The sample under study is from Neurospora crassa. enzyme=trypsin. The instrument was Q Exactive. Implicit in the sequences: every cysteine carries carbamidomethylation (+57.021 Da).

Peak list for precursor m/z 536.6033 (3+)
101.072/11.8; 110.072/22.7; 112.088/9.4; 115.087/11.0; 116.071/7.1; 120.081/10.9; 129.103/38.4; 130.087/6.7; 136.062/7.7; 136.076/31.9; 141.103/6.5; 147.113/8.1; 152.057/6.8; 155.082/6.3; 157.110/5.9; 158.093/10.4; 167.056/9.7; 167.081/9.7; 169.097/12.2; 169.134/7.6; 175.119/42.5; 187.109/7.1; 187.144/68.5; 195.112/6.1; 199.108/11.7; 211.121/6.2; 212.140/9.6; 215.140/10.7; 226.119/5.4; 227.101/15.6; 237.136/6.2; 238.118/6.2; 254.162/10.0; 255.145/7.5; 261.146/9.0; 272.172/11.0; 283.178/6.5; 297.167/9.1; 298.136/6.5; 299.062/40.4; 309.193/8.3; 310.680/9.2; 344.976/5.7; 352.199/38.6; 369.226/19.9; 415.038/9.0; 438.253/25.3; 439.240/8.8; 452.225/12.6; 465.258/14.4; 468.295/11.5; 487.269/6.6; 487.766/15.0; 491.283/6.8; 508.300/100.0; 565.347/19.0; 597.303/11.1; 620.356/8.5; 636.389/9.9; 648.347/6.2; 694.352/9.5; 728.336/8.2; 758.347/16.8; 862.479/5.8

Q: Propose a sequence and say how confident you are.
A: PRES(ph)PVPEAPPPVR
ID confidence: high

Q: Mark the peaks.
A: 112.09 immonium R-17; 157.11 y1-18; 158.09 y1-17; 175.12 y1; 237.14 b2-17; 254.16 b2; 283.18 y5^2; 452.23 b4-98; 468.30 y4; 565.35 y5; 636.39 y6; 648.35 b6-98; 862.48 y8

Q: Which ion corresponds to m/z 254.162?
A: The ion at m/z 254.162 is b2, corresponding to the first 2 residues (PR), charge 1+.